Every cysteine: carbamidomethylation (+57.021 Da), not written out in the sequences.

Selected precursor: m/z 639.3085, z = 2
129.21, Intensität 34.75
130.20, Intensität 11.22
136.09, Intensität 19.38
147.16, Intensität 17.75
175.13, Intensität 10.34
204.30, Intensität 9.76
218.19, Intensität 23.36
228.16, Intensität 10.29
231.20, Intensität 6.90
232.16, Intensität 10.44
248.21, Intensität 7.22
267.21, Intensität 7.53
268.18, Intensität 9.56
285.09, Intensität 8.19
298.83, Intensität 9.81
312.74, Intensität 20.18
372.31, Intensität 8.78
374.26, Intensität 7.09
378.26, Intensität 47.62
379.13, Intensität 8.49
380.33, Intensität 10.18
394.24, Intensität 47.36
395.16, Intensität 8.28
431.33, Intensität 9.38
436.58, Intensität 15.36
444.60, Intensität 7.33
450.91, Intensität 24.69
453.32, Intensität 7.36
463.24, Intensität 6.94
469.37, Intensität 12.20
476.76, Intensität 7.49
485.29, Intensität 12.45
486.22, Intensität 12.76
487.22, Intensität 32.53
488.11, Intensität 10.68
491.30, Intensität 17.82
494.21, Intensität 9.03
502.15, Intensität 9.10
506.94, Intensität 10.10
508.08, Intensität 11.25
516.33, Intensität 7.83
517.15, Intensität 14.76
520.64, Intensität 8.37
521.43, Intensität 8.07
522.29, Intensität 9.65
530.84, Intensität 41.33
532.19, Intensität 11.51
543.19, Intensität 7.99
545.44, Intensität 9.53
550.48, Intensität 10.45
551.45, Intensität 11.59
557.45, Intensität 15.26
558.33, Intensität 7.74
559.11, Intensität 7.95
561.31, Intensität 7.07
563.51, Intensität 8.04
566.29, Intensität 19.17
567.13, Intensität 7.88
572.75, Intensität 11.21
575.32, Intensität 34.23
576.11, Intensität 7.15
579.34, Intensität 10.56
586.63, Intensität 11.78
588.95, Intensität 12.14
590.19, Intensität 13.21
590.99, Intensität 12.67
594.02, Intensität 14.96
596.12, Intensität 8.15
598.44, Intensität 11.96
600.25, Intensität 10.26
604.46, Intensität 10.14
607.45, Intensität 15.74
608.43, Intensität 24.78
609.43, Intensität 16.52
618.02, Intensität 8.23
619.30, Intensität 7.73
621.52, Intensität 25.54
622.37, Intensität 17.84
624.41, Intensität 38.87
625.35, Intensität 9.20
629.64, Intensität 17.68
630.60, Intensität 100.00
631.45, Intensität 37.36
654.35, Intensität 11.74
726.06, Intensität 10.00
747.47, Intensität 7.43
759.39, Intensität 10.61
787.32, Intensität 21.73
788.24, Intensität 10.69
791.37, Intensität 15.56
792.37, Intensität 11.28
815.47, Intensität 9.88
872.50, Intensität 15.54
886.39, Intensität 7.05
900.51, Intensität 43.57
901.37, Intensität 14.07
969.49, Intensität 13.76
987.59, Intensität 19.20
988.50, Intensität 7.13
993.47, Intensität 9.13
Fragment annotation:
147.16 y1
218.19 y2
378.26 y3
491.30 y4
654.35 y5
791.37 y6
993.47 y8
575.32 y9 2+
285.09 b2
372.31 b3
487.22 b4
624.41 b5
787.32 b6
394.24 b6 2+
900.51 b7
530.84 b8 2+
129.21 y1-H2O
267.21 b2-H2O
268.18 b2-NH3
630.60 precursor-H2O 2+
136.09 immonium Y
379.13 y3 M+1
488.11 b4 M+1
625.35 b5 M+1
788.24 b6 M+1
901.37 b7 M+1
Candidate sequences:
1. QRSDHYICAK, confident
PTMs: only the fixed ones
Molecular formula: C53H84N18O17S
Share of listed intensity explained: 43%
Bonds covered: 9 of 9
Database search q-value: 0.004
Species: Sus scrofa
Observed mass: 1276.602 Da
Peptide ends: one end was not made by the enzyme

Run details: Species: Sus scrofa domesticus. Enzyme: trypsin. Fragmentation by HCD. Fragment tolerance: 0.5 m/z.